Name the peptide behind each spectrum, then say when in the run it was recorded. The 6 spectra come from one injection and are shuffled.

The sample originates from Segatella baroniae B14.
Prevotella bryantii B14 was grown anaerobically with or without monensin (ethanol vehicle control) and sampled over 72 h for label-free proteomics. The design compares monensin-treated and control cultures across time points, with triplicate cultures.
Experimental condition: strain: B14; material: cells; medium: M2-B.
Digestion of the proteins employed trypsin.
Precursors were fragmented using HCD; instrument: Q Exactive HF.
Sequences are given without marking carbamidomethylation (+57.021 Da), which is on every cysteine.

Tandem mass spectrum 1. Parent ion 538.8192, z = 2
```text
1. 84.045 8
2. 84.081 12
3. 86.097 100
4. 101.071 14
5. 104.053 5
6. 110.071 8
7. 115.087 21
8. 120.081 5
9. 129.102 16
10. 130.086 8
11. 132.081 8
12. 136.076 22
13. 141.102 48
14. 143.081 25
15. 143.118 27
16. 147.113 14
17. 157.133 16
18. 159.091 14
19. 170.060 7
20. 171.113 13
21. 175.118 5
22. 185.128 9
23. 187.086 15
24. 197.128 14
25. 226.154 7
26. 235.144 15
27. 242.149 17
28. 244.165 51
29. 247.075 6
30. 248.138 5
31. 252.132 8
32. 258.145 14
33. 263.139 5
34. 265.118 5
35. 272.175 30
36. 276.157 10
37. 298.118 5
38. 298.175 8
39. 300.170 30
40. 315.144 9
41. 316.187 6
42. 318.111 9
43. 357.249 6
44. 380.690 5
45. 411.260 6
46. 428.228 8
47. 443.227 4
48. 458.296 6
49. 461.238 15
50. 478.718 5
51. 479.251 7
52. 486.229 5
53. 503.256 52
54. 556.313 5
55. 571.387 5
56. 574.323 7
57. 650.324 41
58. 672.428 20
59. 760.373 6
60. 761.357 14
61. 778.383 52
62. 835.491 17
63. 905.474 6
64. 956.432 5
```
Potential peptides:
1) AAVYTITIPK: 0.99
Peak assignments:
```text
1. 84.045 8 [unknown]
2. 84.081 12 [imm. K-NH3]
3. 86.097 100 [imm. L/I]
4. 101.071 14 [unknown]
5. 104.053 5 [unknown]
6. 110.071 8 [unknown]
7. 115.087 21 [a2]
8. 120.081 5 [unknown]
9. 129.102 16 [y1-H2O]
10. 130.086 8 [y1-NH3]
11. 132.081 8 [unknown]
12. 136.076 22 [imm. Y]
13. 141.102 48 [unknown]
14. 143.081 25 [b2]
15. 143.118 27 [unknown]
16. 147.113 14 [y1]
17. 157.133 16 [unknown]
18. 159.091 14 [unknown]
19. 170.060 7 [unknown]
20. 171.113 13 [unknown]
21. 175.118 5 [unknown]
22. 185.128 9 [unknown]
23. 187.086 15 [unknown]
24. 197.128 14 [unknown]
25. 226.154 7 [y2-H2O]
26. 235.144 15 [unknown]
27. 242.149 17 [b3]
28. 244.165 51 [y2]
29. 247.075 6 [unknown]
30. 248.138 5 [unknown]
31. 252.132 8 [unknown]
32. 258.145 14 [unknown]
33. 263.139 5 [unknown]
34. 265.118 5 [unknown]
35. 272.175 30 [unknown]
36. 276.157 10 [unknown]
37. 298.118 5 [unknown]
38. 298.175 8 [int TIT-H2O]
39. 300.170 30 [unknown]
40. 315.144 9 [unknown]
41. 316.187 6 [int TIT]
42. 318.111 9 [unknown]
43. 357.249 6 [y3]
44. 380.690 5 [unknown]
45. 411.260 6 [unknown]
46. 428.228 8 [unknown]
47. 443.227 4 [unknown]
48. 458.296 6 [y4]
49. 461.238 15 [unknown]
50. 478.718 5 [unknown]
51. 479.251 7 [int YTIT]
52. 486.229 5 [unknown]
53. 503.256 52 [unknown]
54. 556.313 5 [unknown]
55. 571.387 5 [unknown]
56. 574.323 7 [unknown]
57. 650.324 41 [unknown]
58. 672.428 20 [y6]
59. 760.373 6 [unknown]
60. 761.357 14 [unknown]
61. 778.383 52 [unknown]
62. 835.491 17 [y7]
63. 905.474 6 [unknown]
64. 956.432 5 [unknown]
```
Probably co-isolated: LWQFPSGSR (2+), giving y1 at 175.118, b2 at 300.170, b3 at 428.228, y5 at 503.256, y6 at 650.324, y7 at 778.383
Retention time: 60.3 min

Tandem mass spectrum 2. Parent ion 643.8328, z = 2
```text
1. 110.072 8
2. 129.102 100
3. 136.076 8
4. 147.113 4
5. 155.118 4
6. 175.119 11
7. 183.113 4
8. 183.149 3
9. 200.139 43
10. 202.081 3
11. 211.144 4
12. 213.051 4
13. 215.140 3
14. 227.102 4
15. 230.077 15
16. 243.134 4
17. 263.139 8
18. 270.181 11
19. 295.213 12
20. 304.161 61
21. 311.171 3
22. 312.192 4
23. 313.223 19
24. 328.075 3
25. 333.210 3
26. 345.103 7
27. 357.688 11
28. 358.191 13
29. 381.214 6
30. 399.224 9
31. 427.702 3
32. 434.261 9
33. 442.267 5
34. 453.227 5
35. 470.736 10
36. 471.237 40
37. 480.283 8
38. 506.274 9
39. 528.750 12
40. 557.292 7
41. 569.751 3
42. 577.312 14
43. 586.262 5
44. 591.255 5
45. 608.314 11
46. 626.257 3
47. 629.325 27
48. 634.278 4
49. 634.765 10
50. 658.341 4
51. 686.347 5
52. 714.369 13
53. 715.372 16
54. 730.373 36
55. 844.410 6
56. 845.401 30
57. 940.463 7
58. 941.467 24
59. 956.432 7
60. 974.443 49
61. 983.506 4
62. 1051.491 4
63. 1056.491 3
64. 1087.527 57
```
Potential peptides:
1) AKIEDTPIDER: 0.99
Peak assignments:
```text
1. 110.072 8 [unknown]
2. 129.102 100 [unknown]
3. 136.076 8 [unknown]
4. 147.113 4 [unknown]
5. 155.118 4 [unknown]
6. 175.119 11 [y1]
7. 183.113 4 [b2-NH3]
8. 183.149 3 [int PI-CO]
9. 200.139 43 [b2]
10. 202.081 3 [unknown]
11. 211.144 4 [int PI]
12. 213.051 4 [unknown]
13. 215.140 3 [int IE-CO]
14. 227.102 4 [unknown]
15. 230.077 15 [unknown]
16. 243.134 4 [int IE]
17. 263.139 8 [unknown]
18. 270.181 11 [unknown]
19. 295.213 12 [b3-H2O]
20. 304.161 61 [y2]
21. 311.171 3 [unknown]
22. 312.192 4 [int TPI]
23. 313.223 19 [b3]
24. 328.075 3 [unknown]
25. 333.210 3 [unknown]
26. 345.103 7 [unknown]
27. 357.688 11 [unknown]
28. 358.191 13 [unknown]
29. 381.214 6 [unknown]
30. 399.224 9 [unknown]
31. 427.702 3 [unknown]
32. 434.261 9 [unknown]
33. 442.267 5 [b4]
34. 453.227 5 [unknown]
35. 470.736 10 [unknown]
36. 471.237 40 [unknown]
37. 480.283 8 [unknown]
38. 506.274 9 [unknown]
39. 528.750 12 [unknown]
40. 557.292 7 [b5]
41. 569.751 3 [unknown]
42. 577.312 14 [unknown]
43. 586.262 5 [unknown]
44. 591.255 5 [unknown]
45. 608.314 11 [y10++]
46. 626.257 3 [unknown]
47. 629.325 27 [y5]
48. 634.278 4 [unknown]
49. 634.765 10 [unknown]
50. 658.341 4 [b6]
51. 686.347 5 [unknown]
52. 714.369 13 [unknown]
53. 715.372 16 [unknown]
54. 730.373 36 [y6]
55. 844.410 6 [unknown]
56. 845.401 30 [y7]
57. 940.463 7 [unknown]
58. 941.467 24 [unknown]
59. 956.432 7 [y8-H2O]
60. 974.443 49 [y8]
61. 983.506 4 [b9]
62. 1051.491 4 [unknown]
63. 1056.491 3 [unknown]
64. 1087.527 57 [y9]
```
Retention time: 37.4 min

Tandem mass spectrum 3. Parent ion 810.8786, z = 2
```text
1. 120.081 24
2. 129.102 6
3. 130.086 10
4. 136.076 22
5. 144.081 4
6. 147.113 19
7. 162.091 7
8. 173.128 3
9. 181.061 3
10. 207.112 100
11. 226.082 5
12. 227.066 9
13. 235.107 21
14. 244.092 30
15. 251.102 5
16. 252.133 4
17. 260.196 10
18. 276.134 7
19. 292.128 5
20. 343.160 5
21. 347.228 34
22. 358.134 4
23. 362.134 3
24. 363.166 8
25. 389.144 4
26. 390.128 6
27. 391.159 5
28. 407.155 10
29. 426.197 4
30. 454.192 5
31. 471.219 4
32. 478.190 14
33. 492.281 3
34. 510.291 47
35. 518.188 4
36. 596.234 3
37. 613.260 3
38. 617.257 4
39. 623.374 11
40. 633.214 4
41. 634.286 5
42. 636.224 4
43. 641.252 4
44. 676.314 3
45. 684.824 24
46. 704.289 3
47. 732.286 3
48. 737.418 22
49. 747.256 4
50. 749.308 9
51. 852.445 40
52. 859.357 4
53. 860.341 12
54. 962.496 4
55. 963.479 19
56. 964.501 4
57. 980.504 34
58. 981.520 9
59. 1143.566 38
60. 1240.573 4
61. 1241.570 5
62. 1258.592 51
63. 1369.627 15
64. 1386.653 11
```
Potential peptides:
1) SFQDYQDNIYSIK: 0.99
Peak assignments:
```text
1. 120.081 24 [imm. F]
2. 129.102 6 [y1-H2O]
3. 130.086 10 [y1-NH3]
4. 136.076 22 [imm. Y]
5. 144.081 4 [unknown]
6. 147.113 19 [y1]
7. 162.091 7 [unknown]
8. 173.128 3 [unknown]
9. 181.061 3 [unknown]
10. 207.112 100 [a2]
11. 226.082 5 [unknown]
12. 227.066 9 [unknown]
13. 235.107 21 [b2]
14. 244.092 30 [int QD]
15. 251.102 5 [int YS]
16. 252.133 4 [unknown]
17. 260.196 10 [y2]
18. 276.134 7 [int FQ]
19. 292.128 5 [int YQ]
20. 343.160 5 [int DNI]
21. 347.228 34 [y3]
22. 358.134 4 [int QDN]
23. 362.134 3 [unknown]
24. 363.166 8 [b3]
25. 389.144 4 [unknown]
26. 390.128 6 [unknown]
27. 391.159 5 [int FQD]
28. 407.155 10 [int QDY]
29. 426.197 4 [unknown]
30. 454.192 5 [unknown]
31. 471.219 4 [int QDNI]
32. 478.190 14 [b4]
33. 492.281 3 [y4-H2O]
34. 510.291 47 [y4]
35. 518.188 4 [unknown]
36. 596.234 3 [unknown]
37. 613.260 3 [a5]
38. 617.257 4 [unknown]
39. 623.374 11 [y5]
40. 633.214 4 [unknown]
41. 634.286 5 [unknown]
42. 636.224 4 [unknown]
43. 641.252 4 [b5]
44. 676.314 3 [unknown]
45. 684.824 24 [y11-H2O++]
46. 704.289 3 [unknown]
47. 732.286 3 [unknown]
48. 737.418 22 [y6]
49. 747.256 4 [unknown]
50. 749.308 9 [unknown]
51. 852.445 40 [y7]
52. 859.357 4 [unknown]
53. 860.341 12 [unknown]
54. 962.496 4 [y8-H2O]
55. 963.479 19 [y8-NH3]
56. 964.501 4 [unknown]
57. 980.504 34 [y8]
58. 981.520 9 [unknown]
59. 1143.566 38 [y9]
60. 1240.573 4 [y10-H2O]
61. 1241.570 5 [y10-NH3]
62. 1258.592 51 [y10]
63. 1369.627 15 [y11-NH3]
64. 1386.653 11 [y11]
```
Retention time: 60.6 min

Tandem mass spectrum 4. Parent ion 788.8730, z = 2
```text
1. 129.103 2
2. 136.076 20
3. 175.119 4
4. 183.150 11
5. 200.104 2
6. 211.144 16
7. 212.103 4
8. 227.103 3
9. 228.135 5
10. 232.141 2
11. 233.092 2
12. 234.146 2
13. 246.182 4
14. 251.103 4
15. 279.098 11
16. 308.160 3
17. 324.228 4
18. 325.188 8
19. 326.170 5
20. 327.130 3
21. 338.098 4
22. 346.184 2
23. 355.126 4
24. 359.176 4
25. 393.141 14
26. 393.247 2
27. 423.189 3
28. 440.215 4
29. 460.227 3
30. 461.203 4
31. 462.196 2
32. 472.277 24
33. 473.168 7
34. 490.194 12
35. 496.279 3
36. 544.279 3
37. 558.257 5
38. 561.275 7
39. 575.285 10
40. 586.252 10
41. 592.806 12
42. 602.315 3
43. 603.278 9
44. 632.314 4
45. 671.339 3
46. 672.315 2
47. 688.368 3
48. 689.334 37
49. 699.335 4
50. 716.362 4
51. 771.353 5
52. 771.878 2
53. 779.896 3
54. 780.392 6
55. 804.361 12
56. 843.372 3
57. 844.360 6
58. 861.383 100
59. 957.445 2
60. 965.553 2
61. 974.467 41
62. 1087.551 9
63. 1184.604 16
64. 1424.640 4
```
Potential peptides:
1) YDNPLIGDGATNNGR: 0.99
Peak assignments:
```text
1. 129.103 2 [unknown]
2. 136.076 20 [imm. Y]
3. 175.119 4 [y1]
4. 183.150 11 [int PL-CO]
5. 200.104 2 [unknown]
6. 211.144 16 [int PL]
7. 212.103 4 [int NP]
8. 227.103 3 [unknown]
9. 228.135 5 [unknown]
10. 232.141 2 [y2]
11. 233.092 2 [unknown]
12. 234.146 2 [unknown]
13. 246.182 4 [unknown]
14. 251.103 4 [a2]
15. 279.098 11 [b2]
16. 308.160 3 [unknown]
17. 324.228 4 [int PLI]
18. 325.188 8 [int NPL]
19. 326.170 5 [unknown]
20. 327.130 3 [int DNP]
21. 338.098 4 [unknown]
22. 346.184 2 [y3]
23. 355.126 4 [unknown]
24. 359.176 4 [unknown]
25. 393.141 14 [b3]
26. 393.247 2 [unknown]
27. 423.189 3 [unknown]
28. 440.215 4 [int DNPL]
29. 460.227 3 [y4]
30. 461.203 4 [unknown]
31. 462.196 2 [a4]
32. 472.277 24 [unknown]
33. 473.168 7 [b4-NH3]
34. 490.194 12 [b4]
35. 496.279 3 [int PLIGD]
36. 544.279 3 [y11++]
37. 558.257 5 [unknown]
38. 561.275 7 [y5]
39. 575.285 10 [a5]
40. 586.252 10 [b5-NH3]
41. 592.806 12 [y12++]
42. 602.315 3 [unknown]
43. 603.278 9 [b5]
44. 632.314 4 [y6]
45. 671.339 3 [unknown]
46. 672.315 2 [unknown]
47. 688.368 3 [a6]
48. 689.334 37 [y7]
49. 699.335 4 [b6-NH3]
50. 716.362 4 [b6]
51. 771.353 5 [unknown]
52. 771.878 2 [unknown]
53. 779.896 3 [unknown]
54. 780.392 6 [unknown]
55. 804.361 12 [y8]
56. 843.372 3 [y9-H2O]
57. 844.360 6 [y9-NH3]
58. 861.383 100 [y9]
59. 957.445 2 [y10-NH3]
60. 965.553 2 [unknown]
61. 974.467 41 [y10]
62. 1087.551 9 [y11]
63. 1184.604 16 [y12]
64. 1424.640 4 [unknown]
```
Retention time: 51.6 min

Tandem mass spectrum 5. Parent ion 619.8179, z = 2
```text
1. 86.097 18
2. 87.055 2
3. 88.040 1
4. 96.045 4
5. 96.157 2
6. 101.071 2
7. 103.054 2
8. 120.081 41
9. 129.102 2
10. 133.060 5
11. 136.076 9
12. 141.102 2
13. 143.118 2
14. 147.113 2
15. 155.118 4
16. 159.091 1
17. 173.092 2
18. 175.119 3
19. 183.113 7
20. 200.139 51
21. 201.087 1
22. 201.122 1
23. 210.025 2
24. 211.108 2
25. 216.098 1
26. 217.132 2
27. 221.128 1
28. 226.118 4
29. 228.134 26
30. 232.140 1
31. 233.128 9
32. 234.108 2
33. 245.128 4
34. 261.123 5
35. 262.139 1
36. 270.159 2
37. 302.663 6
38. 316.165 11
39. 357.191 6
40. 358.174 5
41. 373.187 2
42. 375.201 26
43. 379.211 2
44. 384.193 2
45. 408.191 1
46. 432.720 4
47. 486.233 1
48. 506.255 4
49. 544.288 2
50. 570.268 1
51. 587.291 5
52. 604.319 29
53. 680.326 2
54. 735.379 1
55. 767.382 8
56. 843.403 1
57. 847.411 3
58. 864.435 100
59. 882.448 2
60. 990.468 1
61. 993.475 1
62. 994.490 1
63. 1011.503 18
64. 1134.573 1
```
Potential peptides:
1) NLFPYPQFGR: 0.99
Peak assignments:
```text
1. 86.097 18 [imm. L/I]
2. 87.055 2 [a1]
3. 88.040 1 [unknown]
4. 96.045 4 [unknown]
5. 96.157 2 [unknown]
6. 101.071 2 [imm. Q]
7. 103.054 2 [unknown]
8. 120.081 41 [imm. F]
9. 129.102 2 [unknown]
10. 133.060 5 [unknown]
11. 136.076 9 [imm. Y]
12. 141.102 2 [unknown]
13. 143.118 2 [unknown]
14. 147.113 2 [unknown]
15. 155.118 4 [unknown]
16. 159.091 1 [unknown]
17. 173.092 2 [unknown]
18. 175.119 3 [y1]
19. 183.113 7 [unknown]
20. 200.139 51 [a2]
21. 201.087 1 [unknown]
22. 201.122 1 [unknown]
23. 210.025 2 [unknown]
24. 211.108 2 [b2-NH3]
25. 216.098 1 [unknown]
26. 217.132 2 [int FP-CO]
27. 221.128 1 [unknown]
28. 226.118 4 [int PQ]
29. 228.134 26 [b2]
30. 232.140 1 [y2]
31. 233.128 9 [int PY-CO]
32. 234.108 2 [unknown]
33. 245.128 4 [int FP]
34. 261.123 5 [int PY]
35. 262.139 1 [unknown]
36. 270.159 2 [unknown]
37. 302.663 6 [y5++]
38. 316.165 11 [unknown]
39. 357.191 6 [b3-H2O]
40. 358.174 5 [b3-NH3]
41. 373.187 2 [int PQF]
42. 375.201 26 [b3]
43. 379.211 2 [y3]
44. 384.193 2 [y6++]
45. 408.191 1 [int FPY]
46. 432.720 4 [y7++]
47. 486.233 1 [int PYPQ]
48. 506.255 4 [y8++]
49. 544.288 2 [unknown]
50. 570.268 1 [unknown]
51. 587.291 5 [y5-NH3]
52. 604.319 29 [y5]
53. 680.326 2 [unknown]
54. 735.379 1 [unknown]
55. 767.382 8 [y6]
56. 843.403 1 [b7-NH3]
57. 847.411 3 [y7-NH3]
58. 864.435 100 [y7]
59. 882.448 2 [unknown]
60. 990.468 1 [b8-NH3]
61. 993.475 1 [unknown]
62. 994.490 1 [unknown]
63. 1011.503 18 [y8]
64. 1134.573 1 [unknown]
```
Retention time: 71.9 min

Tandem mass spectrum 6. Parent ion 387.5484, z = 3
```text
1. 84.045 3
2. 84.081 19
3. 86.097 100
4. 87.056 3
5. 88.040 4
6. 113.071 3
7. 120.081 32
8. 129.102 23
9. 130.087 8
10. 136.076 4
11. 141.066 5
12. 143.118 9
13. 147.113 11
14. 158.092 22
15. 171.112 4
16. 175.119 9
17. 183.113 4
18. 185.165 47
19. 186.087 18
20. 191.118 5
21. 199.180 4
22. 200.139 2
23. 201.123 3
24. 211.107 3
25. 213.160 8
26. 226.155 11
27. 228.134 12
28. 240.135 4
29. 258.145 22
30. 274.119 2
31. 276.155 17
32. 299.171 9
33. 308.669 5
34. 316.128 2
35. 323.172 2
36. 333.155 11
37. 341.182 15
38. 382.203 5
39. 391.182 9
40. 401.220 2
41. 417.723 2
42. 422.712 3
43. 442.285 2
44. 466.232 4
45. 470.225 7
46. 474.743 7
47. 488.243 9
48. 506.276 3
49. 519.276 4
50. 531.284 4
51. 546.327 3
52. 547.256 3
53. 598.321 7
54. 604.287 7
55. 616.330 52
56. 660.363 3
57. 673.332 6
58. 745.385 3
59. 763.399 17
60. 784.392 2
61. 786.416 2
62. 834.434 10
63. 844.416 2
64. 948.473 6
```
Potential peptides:
1) VINAFPKDEK: 0.99
Peak assignments:
```text
1. 84.045 3 [imm. E-H2O]
2. 84.081 19 [imm. K-NH3]
3. 86.097 100 [imm. L/I]
4. 87.056 3 [imm. N]
5. 88.040 4 [imm. D]
6. 113.071 3 [unknown]
7. 120.081 32 [imm. F]
8. 129.102 23 [y1-H2O]
9. 130.087 8 [y1-NH3]
10. 136.076 4 [unknown]
11. 141.066 5 [unknown]
12. 143.118 9 [unknown]
13. 147.113 11 [y1]
14. 158.092 22 [int NA-CO]
15. 171.112 4 [unknown]
16. 175.119 9 [unknown]
17. 183.113 4 [unknown]
18. 185.165 47 [a2]
19. 186.087 18 [int NA]
20. 191.118 5 [unknown]
21. 199.180 4 [unknown]
22. 200.139 2 [int IN-CO]
23. 201.123 3 [unknown]
24. 211.107 3 [unknown]
25. 213.160 8 [b2]
26. 226.155 11 [int PK]
27. 228.134 12 [int IN]
28. 240.135 4 [unknown]
29. 258.145 22 [y2-H2O]
30. 274.119 2 [unknown]
31. 276.155 17 [y2]
32. 299.171 9 [int INA]
33. 308.669 5 [y5++]
34. 316.128 2 [unknown]
35. 323.172 2 [unknown]
36. 333.155 11 [int NAF]
37. 341.182 15 [int PKD]
38. 382.203 5 [y6++]
39. 391.182 9 [y3]
40. 401.220 2 [unknown]
41. 417.723 2 [y7++]
42. 422.712 3 [unknown]
43. 442.285 2 [unknown]
44. 466.232 4 [y8-NH3++]
45. 470.225 7 [int PKDE]
46. 474.743 7 [y8++]
47. 488.243 9 [unknown]
48. 506.276 3 [unknown]
49. 519.276 4 [y4]
50. 531.284 4 [y9++]
51. 546.327 3 [unknown]
52. 547.256 3 [unknown]
53. 598.321 7 [y5-H2O]
54. 604.287 7 [unknown]
55. 616.330 52 [y5]
56. 660.363 3 [unknown]
57. 673.332 6 [unknown]
58. 745.385 3 [y6-H2O]
59. 763.399 17 [y6]
60. 784.392 2 [unknown]
61. 786.416 2 [unknown]
62. 834.434 10 [y7]
63. 844.416 2 [unknown]
64. 948.473 6 [y8]
```
Retention time: 37.9 min